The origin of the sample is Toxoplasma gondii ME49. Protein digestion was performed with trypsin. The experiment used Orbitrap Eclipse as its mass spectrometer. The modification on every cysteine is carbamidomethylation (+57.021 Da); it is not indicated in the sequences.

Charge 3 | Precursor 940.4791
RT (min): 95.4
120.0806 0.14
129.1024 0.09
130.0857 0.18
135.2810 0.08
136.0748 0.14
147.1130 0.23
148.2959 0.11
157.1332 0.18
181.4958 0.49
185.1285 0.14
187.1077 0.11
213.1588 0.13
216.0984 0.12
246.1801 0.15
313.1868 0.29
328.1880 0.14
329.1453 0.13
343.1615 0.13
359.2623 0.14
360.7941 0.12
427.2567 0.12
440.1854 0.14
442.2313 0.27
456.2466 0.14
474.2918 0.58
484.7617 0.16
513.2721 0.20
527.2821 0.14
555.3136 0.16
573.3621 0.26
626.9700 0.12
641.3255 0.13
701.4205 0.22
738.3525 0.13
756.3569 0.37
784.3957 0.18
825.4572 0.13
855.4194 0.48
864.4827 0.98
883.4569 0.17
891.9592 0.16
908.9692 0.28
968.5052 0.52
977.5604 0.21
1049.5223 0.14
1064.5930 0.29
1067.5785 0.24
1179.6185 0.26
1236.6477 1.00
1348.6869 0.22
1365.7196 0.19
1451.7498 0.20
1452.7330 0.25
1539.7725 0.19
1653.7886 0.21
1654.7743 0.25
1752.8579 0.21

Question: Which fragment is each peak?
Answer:
- 129.10: y1-H2O
- 130.09: y1-NH3
- 136.07: imm. Y
- 147.11: y1
- 157.13: a2
- 185.13: b2
- 213.16: int VL
- 216.10: int SQ
- 246.18: y2
- 313.19: b3
- 328.19: int DVL
- 329.15: int QEA
- 343.16: int QVD
- 359.26: y3
- 427.26: int DVLV
- 442.23: b4
- 456.25: int QVDL
- 474.29: y4
- 513.27: b5
- 573.36: y5
- 641.33: b7
- 701.42: y6
- 738.35: b8-H2O
- 756.36: b8
- 855.42: b9
- 864.48: y7
- 968.51: b10
- 977.56: y8
- 1064.59: y9
- 1067.58: b11
- 1179.62: y10
- 1236.65: y11
- 1365.72: y26-H2O(2+)
- 1451.75: y13
- 1653.79: y15
- 1752.86: y16

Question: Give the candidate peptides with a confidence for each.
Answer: ALQEAGADVLVVDSSQGDSIYQVDLVK
Reliability: high
Close rivals: none in contention